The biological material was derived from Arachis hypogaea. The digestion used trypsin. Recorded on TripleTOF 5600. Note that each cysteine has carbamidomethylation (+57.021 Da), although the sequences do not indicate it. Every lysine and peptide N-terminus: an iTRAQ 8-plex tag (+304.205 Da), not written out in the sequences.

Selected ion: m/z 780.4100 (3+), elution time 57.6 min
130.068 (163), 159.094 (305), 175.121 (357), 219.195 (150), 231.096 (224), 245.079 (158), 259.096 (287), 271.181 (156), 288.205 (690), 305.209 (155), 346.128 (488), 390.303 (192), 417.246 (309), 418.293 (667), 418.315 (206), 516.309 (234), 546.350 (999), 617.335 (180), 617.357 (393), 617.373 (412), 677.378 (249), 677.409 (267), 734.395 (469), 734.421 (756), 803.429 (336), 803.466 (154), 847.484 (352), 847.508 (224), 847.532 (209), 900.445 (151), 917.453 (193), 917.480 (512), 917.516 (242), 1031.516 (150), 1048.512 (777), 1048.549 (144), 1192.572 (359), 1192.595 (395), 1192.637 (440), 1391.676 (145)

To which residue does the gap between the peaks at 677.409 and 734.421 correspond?
It works out to 57.012, which fits glycine (G) (residue mass 57.021).

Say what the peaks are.
| m/z | ion |
|---|---|
| 159.09 | immonium W |
| 175.12 | y1 |
| 231.10 | int. TE |
| 245.08 | int. ED |
| 271.18 | y2-NH3 |
| 288.21 | y2 |
| 346.13 | int. TED |
| 390.30 | a1 |
| 417.25 | y3 |
| 418.29 | b1 |
| 516.31 | y4 |
| 546.35 | b2 |
| 617.36 | y5 |
| 677.41 | b3 |
| 734.42 | b4 |
| 803.43 | y6 |
| 847.51 | b5 |
| 900.45 | y7-NH3 |
| 917.48 | y7 |
| 1031.52 | y8-NH3 |
| 1048.51 | y8 |
| 1192.64 | b8 |
| 1391.68 | y11 |

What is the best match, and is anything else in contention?
LQMGITEDVMNWTVELR
Certainty: 0.99
Next best: nothing close